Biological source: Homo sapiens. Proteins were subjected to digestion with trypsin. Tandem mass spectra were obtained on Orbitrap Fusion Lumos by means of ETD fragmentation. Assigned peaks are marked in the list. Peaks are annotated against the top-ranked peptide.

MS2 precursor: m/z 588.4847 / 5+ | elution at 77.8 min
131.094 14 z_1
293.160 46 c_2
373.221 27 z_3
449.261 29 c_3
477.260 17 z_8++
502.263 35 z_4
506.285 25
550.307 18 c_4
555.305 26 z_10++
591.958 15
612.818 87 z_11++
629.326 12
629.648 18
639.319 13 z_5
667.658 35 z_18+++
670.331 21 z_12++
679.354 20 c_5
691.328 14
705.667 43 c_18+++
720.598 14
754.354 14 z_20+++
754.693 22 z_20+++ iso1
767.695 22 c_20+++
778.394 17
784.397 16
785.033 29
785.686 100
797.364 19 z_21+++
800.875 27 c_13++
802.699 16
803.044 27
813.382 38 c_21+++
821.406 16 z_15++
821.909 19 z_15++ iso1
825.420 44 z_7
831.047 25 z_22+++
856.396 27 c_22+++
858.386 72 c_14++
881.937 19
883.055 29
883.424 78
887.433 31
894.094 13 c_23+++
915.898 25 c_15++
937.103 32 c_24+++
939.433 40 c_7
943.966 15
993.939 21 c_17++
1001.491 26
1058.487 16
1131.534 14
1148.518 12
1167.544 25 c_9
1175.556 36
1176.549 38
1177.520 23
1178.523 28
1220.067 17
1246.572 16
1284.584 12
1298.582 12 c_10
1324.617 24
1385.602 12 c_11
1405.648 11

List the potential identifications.
QFRTEMEDLMSSKDDVGKSVHELEK
How sure: near certain

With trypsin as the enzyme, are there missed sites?
Yes, 3; the enzyme did not cut after R3, K13 and K18.

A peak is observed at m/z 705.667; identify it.
That's c_18+++ at m/z 705.667, in other words the first 18 residues (QFRTEMEDLMSSKDDVGK), charge 3+.